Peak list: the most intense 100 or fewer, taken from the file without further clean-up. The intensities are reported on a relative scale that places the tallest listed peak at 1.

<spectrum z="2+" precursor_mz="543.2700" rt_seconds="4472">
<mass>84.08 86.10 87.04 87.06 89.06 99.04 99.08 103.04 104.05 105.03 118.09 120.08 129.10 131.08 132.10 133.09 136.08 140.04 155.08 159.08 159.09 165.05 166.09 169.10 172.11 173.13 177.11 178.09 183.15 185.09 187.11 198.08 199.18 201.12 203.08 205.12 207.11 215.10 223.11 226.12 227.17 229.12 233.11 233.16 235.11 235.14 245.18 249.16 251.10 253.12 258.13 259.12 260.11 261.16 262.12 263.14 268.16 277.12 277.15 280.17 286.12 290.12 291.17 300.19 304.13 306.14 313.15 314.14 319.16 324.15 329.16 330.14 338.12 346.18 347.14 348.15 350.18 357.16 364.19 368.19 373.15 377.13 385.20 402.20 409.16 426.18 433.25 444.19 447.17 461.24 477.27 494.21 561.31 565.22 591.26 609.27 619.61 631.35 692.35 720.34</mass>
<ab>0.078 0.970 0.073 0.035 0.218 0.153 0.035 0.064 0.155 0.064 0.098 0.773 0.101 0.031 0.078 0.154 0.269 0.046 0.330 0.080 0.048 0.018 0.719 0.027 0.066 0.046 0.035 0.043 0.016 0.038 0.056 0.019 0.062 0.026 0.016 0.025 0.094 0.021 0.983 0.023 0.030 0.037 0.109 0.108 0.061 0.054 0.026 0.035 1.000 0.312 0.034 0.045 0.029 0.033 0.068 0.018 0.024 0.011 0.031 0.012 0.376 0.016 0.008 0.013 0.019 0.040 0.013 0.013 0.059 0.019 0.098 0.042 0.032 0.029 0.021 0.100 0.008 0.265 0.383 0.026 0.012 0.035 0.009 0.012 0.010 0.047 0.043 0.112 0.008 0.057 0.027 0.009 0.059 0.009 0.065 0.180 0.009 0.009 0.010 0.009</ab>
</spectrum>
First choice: SYLLPGMASF
Conf.: 99%
Modifications: none
Molecular formula: C51H76N10O14S
Precursor error: -0.8 ppm
Explained intensity: 71%
Bond coverage: 7 of 9
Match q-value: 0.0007
Protein: Interferon regulatory factor 2 (IRF2, P14316)
Organism: Homo sapiens
Observed mass: 1084.525 Da
Peak assignments: y1 +F (166.09), y2 +S (253.12), y3 +A (324.15), y6 +PGM (609.27), b2 +SY (251.10), b3 +L (364.19), b4 +L (477.27), b6 +PG (631.35), y2-H2O (235.11), y3-H2O (306.14), y5-H2O (494.21), y6-H2O (591.26), b3-H2O (346.18), a2 (223.11), int AS-CO (131.08), int PG (155.08), int AS (159.08), int LL-CO (199.18), int MA (203.08), int LL (227.17), int YL-CO (249.16), int GMA (260.11), int LPG (268.16), int YL (277.15), int PGM (286.12), int MAS (290.12), int GMAS (347.14), int PGMA (357.16), int PGMAS (444.19), immonium L/I (86.10), immonium M (104.05), immonium F (120.08), immonium Y (136.08)

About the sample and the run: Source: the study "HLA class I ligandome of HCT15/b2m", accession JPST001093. The material is from Homo sapiens. Digestion enzyme: none used. What were the spectra measured on? Q Exactive.